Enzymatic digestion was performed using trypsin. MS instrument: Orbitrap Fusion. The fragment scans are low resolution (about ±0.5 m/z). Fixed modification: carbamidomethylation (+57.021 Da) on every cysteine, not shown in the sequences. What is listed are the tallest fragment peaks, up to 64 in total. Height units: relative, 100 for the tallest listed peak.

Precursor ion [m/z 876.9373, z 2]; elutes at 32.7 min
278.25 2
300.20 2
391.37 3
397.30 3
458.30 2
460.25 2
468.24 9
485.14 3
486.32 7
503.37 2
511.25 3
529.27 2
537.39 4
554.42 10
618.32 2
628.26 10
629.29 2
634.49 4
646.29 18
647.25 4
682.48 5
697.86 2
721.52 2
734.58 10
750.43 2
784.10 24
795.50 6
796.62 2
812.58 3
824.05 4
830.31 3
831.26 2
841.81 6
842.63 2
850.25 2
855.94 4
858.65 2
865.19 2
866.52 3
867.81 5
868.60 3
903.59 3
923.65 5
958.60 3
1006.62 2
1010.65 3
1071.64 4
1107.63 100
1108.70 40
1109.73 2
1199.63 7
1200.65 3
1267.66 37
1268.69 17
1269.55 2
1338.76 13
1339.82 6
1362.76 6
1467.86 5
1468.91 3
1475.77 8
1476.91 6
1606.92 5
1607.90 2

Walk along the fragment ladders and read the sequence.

The precursor sits at m/z 876.9373 with charge 2+, so the neutral mass is 1751.860 Da.

Series: y; read from: C-terminus; start: water plus a proton (19.018):
y2 278.25: +259.23 = a gap, perhaps C(+57.02) + V, or K/Q + M
y3 391.37: +113.12 = L/I
y4 554.42: +163.05 = Y
y5 682.48: +128.06 = K/Q
y6 795.50: +113.02 = L/I
y7 866.52: +71.02 = A
y8 923.65: +57.13 = G
y9 1010.65: +87.00 = S
y10 1107.63: +96.98 = P
y11 1267.66: +160.03 = C(+57.02)
y12 1338.76: +71.10 = A
y13 1467.86: +129.10 = E
Step from the final y ion to the whole peptide (MH+): 285.01 = a gap, perhaps E + R, or V + W

b fragments, read from the N-terminus, starting with one proton (1.007):
b ion 486.32: +485.31 = a gap that this step does not resolve
b ion 646.29: +159.97 = C(+57.02)
b ion 830.31: +184.02 = a gap, perhaps A + L/I, or P + S
b ion 958.60: +128.29 = a gap, perhaps K/Q, or A + G
b ion 1071.64: +113.04 = L/I
b ion 1199.63: +127.99 = K/Q
b ion 1362.76: +163.13 = Y
b ion 1475.77: +113.01 = L/I
b ion 1606.92: +131.15 = M
The whole peptide (MH+ - H2O) lies 127.94 above the last b ion, matching K/Q

These steps get as far as [285.01]EACPSGAL(K/Q)YLM(K/Q), leaving the gaps open. Read L as L or I.

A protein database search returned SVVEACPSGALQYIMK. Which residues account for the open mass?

285.01 Da is SVV, whose residues add up to 285.169.
Peptide mass: 1751.859 Da (calculated).

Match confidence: very strong
Peak identities:
ion	m/z
y2	278.25
y3	391.37
b4-H2O	397.30
a5	458.30
b5-H2O	468.24
b5	486.32
y4-NH3	537.39
y4	554.42
a6	618.32
b6-H2O	628.26
y11(2+)	634.49
b6	646.29
b6+i	647.25
y5	682.48
y13(2+)	734.58
y14(2+)	784.10
y6	795.50
y6+i	796.62
b8-H2O	812.58
b8	830.31
b8+i	831.26
y7	866.52
y8	923.65
b10	958.60
y9	1010.65
b11	1071.64
y10	1107.63
y10+i	1108.70
b12	1199.63
b12+i	1200.65
y11	1267.66
y11+i	1268.69
y12	1338.76
y12+i	1339.82
b13	1362.76
y13	1467.86
y13+i	1468.91
b14	1475.77
b14+i	1476.91
b15	1606.92
b15+i	1607.90